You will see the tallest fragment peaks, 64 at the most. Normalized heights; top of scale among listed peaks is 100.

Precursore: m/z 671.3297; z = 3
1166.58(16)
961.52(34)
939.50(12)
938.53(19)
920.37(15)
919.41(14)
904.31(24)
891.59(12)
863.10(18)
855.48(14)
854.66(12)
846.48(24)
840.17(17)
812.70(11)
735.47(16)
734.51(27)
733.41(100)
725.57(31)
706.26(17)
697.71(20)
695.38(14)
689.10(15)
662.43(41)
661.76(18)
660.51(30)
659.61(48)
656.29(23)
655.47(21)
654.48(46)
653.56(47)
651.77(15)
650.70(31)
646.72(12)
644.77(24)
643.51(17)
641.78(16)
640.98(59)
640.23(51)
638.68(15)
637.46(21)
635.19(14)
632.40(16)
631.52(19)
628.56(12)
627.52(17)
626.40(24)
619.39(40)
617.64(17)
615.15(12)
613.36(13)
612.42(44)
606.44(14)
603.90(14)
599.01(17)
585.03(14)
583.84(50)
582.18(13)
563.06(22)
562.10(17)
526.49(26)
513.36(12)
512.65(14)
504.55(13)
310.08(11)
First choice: SHDEIIENIDIGGPSM(+15.99)IR
Certainty: firm
Competing matches: nothing close
Mods: oxidation on M16
Elemental formula: C84H138N24O31S
Calculated mass: 2010.9681 Da
Precursor mass error: -0.4 ppm
Share of listed intensity explained: 38%
Bonds covered: 9 of 17
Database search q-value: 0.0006
From protein: Bifunctional purine biosynthesis protein PurH (purH, Q18CW0)
Residues: 114-131
Organism: Clostridioides difficile
Neutral mass: 2010.967 Da
Matched peaks: 619.39 (y5); 733.41 (y7); 846.48 (y8); 961.52 (y9); 659.61 (y12 2+); 582.18 (b5); 695.38 (b6); 938.53 (b8); 526.49 (b9 2+); 1166.58 (b10); 583.84 (b10 2+); 640.23 (b11 2+); 697.71 (b13 2+); 863.10 (b16 2+); 919.41 (b17 2+); 920.37 (b8-H2O); 631.52 (b11-H2O 2+); 734.51 (y7 13C); 939.50 (b8 13C)

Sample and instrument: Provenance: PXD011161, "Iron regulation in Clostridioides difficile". The sample derives from Clostridioides difficile 050-P50-2011. Conditions of this sample: material: cells (cytoplasmic proteome); genotype: wild type; treatment: low iron; dose: 0.2 µM iron; time: exponential growth phase; medium: Clostridium difficile minimal medium (CDMM). enzyme=trypsin. The instrument in this experiment was LTQ Orbitrap Elite; ions were fragmented by CID. MS2 resolution: low (0.5 m/z tolerance).